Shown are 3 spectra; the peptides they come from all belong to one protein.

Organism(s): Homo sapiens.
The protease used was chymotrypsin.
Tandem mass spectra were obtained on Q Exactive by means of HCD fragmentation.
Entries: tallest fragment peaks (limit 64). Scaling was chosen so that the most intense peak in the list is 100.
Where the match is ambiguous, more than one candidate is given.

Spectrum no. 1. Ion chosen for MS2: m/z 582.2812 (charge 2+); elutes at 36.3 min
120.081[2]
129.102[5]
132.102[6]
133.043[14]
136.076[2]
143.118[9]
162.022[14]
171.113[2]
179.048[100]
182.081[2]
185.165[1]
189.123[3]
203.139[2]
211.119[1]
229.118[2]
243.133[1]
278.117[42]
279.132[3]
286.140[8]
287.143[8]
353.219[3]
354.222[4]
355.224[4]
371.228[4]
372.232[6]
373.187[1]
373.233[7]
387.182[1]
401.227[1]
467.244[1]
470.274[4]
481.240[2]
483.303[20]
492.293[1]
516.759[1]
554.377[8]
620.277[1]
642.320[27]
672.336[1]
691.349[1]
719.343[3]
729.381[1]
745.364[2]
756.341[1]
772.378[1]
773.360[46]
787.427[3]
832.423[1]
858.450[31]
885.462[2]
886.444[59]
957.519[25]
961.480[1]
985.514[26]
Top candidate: ARIEGDMIVC[Carbamidomethyl], 0.99
Labelled peaks: [(179.048, "y1"), (886.444, "b8"), (773.360, "b7"), (278.117, "y2"), (858.450, "a8"), (642.320, "b6"), (985.514, "b9"), (957.519, "a9"), (133.043, "imm. C(cam)"), (470.274, "b4"), (745.364, "a7"), (387.182, "b7++"), (756.341, "b7-NH3"), (243.133, "int(IE)"), (211.119, "b2-NH3")]

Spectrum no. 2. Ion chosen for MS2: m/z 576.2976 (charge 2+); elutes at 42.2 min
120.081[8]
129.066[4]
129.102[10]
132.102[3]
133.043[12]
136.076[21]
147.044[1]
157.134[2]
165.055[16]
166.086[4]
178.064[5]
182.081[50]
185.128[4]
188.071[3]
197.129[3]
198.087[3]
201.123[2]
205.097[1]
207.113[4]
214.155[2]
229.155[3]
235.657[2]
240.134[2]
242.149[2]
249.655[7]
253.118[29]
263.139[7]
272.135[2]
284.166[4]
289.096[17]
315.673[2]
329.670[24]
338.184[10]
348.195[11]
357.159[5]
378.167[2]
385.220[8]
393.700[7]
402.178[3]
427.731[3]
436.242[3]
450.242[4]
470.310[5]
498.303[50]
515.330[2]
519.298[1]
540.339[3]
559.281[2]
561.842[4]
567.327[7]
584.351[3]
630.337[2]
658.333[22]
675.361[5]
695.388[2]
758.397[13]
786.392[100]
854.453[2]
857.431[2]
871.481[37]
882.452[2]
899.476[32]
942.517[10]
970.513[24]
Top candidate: RDIIC[Carbamidomethyl]QIAY, 0.99
Labelled peaks: [(786.392, "b6"), (182.081, "y1"), (498.303, "b4"), (871.481, "a7"), (899.476, "b7"), (253.118, "y2"), (329.670, "b5++"), (970.513, "b8"), (658.333, "b5"), (136.076, "imm. Y"), (289.096, "int(C[Carbamidomethyl]Q)"), (758.397, "a6"), (133.043, "imm. C(cam)"), (942.517, "a8"), (385.220, "b3"), (249.655, "b4++"), (393.700, "b6++"), (470.310, "a4"), (185.128, "int(IA)"), (450.242, "b7++"), (402.178, "int(IC[Carbamidomethyl]Q)"), (157.134, "int(IA-CO)"), (272.135, "b2"), (882.452, "b7-NH3"), (242.149, "int(QI)"), (214.155, "int(QI-CO)"), (630.337, "a5")]

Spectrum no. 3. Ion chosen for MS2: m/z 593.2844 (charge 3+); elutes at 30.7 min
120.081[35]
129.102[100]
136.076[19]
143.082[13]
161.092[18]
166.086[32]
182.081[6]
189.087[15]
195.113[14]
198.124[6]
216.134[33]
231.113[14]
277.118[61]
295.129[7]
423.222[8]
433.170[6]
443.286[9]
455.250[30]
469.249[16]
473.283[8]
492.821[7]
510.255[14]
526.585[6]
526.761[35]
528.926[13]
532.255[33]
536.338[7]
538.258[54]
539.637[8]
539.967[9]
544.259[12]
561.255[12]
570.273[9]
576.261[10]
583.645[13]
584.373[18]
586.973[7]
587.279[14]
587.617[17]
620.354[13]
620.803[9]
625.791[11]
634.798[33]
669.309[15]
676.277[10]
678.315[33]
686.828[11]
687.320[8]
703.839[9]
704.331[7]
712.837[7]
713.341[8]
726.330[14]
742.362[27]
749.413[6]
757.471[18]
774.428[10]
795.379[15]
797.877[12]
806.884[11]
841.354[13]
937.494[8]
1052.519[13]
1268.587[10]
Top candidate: STKRFPGYDSESKEF, 0.99
Labelled peaks: [(277.118, "y2-H2O"), (120.081, "imm. F"), (526.761, "b9++"), (216.134, "int(SK)"), (678.315, "b12++"), (634.798, "b11++"), (166.086, "y1"), (742.362, "b13++"), (136.076, "imm. Y"), (161.092, "a2"), (587.617, "precursor-H2O+++ 13C"), (469.249, "b8++"), (669.309, "b12-H2O++"), (795.379, "y13++"), (189.087, "b2"), (510.255, "y4"), (726.330, "y6"), (587.279, "precursor-H2O+++"), (620.354, "b5"), (841.354, "y7"), (1052.519, "b9"), (797.877, "b14-H2O++"), (806.884, "b14++"), (625.791, "b11-H2O++"), (774.428, "b7"), (1268.587, "b11"), (570.273, "b10++"), (937.494, "b8"), (423.222, "y3"), (473.283, "b4"), (295.129, "y2"), (433.170, "int(PGYD)"), (198.124, "int(SK-H2O)")]

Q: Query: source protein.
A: Large ribosomal subunit protein uL18 (RPL5, P46777).

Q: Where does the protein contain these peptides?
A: RDIICQIAY (58-66), ARIEGDMIVC (67-76), STKRFPGYDSESKEF (176-190).

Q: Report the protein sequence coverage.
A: Residue count: 34 covered of 297 total (11%).